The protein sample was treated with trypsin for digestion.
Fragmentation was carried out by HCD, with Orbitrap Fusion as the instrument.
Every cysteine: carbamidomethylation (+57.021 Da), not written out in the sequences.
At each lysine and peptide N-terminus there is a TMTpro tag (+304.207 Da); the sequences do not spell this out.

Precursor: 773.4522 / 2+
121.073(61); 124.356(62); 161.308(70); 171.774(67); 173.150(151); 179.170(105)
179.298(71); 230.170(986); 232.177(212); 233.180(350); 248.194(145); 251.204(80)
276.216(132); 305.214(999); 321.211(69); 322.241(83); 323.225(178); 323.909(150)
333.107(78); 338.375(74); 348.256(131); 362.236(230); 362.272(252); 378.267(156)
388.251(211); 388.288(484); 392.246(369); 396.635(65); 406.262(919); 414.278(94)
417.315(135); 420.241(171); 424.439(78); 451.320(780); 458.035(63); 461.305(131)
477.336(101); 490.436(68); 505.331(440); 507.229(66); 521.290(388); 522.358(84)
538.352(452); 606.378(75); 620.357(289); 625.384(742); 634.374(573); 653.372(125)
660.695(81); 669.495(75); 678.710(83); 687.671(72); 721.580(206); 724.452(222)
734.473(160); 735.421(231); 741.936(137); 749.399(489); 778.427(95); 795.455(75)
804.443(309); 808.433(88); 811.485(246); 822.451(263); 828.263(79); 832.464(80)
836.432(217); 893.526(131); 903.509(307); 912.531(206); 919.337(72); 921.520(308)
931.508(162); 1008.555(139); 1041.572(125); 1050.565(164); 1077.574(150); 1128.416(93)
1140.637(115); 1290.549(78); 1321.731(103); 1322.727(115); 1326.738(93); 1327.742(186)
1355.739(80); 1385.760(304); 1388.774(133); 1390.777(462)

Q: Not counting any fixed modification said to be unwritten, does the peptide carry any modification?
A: Negative.

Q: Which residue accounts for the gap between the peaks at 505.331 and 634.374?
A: Subtraction gives 129.043, which matches the residue mass of glutamate (E) (129.043).

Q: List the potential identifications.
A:
#1 TVETSVSSK (99%)

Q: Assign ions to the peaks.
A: 305.214 intact tag | 406.262 b1 | 451.320 y1 | 625.384 y3 | 634.374 b3 | 538.352 y2 | 505.331 b2 | 521.290 y7^2 | 804.443 b5-18 | 921.520 b6 | 903.509 b6-18 | 822.451 b5 | 811.485 y5 | 735.421 b4 | 724.452 y4 | 912.531 y6 | 378.267 a1 | 1077.574 b8-18 | 1008.555 b7 | 893.526 a6 | 1041.572 y7 | 1140.637 y8 | 477.336 a2 | 606.378 a3